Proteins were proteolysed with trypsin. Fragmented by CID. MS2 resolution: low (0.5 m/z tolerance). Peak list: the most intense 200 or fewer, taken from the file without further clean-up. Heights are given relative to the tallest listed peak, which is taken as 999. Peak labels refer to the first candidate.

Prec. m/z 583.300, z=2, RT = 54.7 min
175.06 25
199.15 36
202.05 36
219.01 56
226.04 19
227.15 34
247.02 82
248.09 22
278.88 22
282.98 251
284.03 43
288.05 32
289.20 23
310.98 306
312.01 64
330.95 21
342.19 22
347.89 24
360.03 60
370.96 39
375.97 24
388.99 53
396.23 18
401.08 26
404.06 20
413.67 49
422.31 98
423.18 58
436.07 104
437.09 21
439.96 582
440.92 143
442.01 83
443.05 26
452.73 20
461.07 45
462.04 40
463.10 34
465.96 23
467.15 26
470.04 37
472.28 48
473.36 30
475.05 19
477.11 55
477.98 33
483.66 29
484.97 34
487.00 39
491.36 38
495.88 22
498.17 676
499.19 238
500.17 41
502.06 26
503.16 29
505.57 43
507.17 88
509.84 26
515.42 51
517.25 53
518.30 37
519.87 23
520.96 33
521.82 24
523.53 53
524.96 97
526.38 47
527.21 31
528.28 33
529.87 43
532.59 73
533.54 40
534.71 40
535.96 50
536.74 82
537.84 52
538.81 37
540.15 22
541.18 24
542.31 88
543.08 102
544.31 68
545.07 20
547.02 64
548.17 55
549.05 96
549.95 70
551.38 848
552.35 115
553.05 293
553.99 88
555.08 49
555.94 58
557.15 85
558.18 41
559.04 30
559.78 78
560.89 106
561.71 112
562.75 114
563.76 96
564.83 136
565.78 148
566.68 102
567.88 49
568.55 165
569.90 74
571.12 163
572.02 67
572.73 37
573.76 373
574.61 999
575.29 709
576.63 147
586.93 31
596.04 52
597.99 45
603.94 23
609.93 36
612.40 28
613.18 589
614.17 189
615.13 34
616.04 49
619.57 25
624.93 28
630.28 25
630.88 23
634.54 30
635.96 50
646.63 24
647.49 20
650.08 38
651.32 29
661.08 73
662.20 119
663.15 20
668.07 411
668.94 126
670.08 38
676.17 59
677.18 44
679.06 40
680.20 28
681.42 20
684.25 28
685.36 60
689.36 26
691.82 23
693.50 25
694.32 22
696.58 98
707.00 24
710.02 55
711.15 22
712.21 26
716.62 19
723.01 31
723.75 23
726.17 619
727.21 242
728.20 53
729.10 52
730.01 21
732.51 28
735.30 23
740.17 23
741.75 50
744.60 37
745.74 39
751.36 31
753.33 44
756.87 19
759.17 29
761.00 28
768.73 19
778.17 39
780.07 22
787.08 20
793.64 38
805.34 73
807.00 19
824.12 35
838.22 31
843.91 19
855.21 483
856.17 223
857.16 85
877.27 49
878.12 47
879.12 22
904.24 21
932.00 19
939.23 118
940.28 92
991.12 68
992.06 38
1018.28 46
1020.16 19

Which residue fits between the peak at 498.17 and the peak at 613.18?
Gap of 115.01 observed, consistent with residue mass 115.03 for aspartate (D).

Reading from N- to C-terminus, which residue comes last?
Arginine, i.e. R.

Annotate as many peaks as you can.
288.05 = y2 +LR; 401.08 = y3 +L; 498.17 = y4 +P; 613.18 = y5 +D; 726.17 = y6 +I; 855.21 = y7 +E; 310.98 = b2 +M[Oxidation]Y; 439.96 = b3 +E; 553.05 = b4 +I; 668.07 = b5 +D; 650.08 = b5-H2O; 282.98 = a2; 574.61 = p-H2O^2; 440.92 = b3+i; 499.19 = y4+i; 553.99 = b4+i; 614.17 = y5+i; 668.94 = b5+i; 727.21 = y6+i; 856.17 = y7+i

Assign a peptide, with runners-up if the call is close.
1. M[Oxidation]YEIDPLLR - 99%

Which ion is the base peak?
The peak at m/z 574.61 is the ion p-H2O^2, which here means the whole peptide after loss of water.